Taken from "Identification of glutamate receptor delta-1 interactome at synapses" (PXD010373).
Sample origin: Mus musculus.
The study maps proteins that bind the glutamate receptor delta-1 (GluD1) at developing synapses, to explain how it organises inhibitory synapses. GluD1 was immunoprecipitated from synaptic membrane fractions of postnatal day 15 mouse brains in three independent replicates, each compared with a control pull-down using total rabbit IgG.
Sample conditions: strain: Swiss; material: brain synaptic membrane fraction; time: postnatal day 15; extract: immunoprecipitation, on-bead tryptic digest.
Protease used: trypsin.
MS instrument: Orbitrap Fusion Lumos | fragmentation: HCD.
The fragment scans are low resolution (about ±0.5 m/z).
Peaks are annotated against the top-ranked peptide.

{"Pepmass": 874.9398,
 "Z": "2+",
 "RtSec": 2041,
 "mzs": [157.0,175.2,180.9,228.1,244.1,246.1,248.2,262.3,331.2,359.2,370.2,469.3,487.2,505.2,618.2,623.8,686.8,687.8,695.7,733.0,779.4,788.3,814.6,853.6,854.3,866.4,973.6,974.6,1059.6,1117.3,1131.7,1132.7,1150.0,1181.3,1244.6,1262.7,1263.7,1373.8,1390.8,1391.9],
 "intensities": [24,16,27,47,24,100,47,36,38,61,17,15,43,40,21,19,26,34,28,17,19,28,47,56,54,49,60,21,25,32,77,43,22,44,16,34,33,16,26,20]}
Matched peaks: 248.2 = y2, 505.2 = y4, 973.6 = y8, 1131.7 = y10, 1262.7 = y11, 1390.8 = y12, 695.7 = y12^2, 788.3 = y14^2, 175.2 = b2, 246.1 = b3, 359.2 = b4, 487.2 = b5, 618.2 = b6, 1244.6 = b12, 1373.8 = y12-NH3, 157.0 = b2-H2O, 228.1 = b3-H2O, 469.3 = b5-H2O, 331.2 = a4, 686.8 = b13^2 or y12-H2O^2, 866.4 = prec-H2O^2, 974.6 = y8+i, 1132.7 = y10+i, 1263.7 = y11+i, 1391.9 = y12+i
Suggested sequence: SSAIQMGTPELEKETK, 99%
Calculated monoisotopic mass: 1747.8662 Da
Share of listed intensity explained: 66%
Bond coverage: 8 of 15
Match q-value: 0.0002
Neutral mass: 1747.865 Da
Order not fixed by the main ion series: G7-T8, P9-E12, K13-E14, T15-K16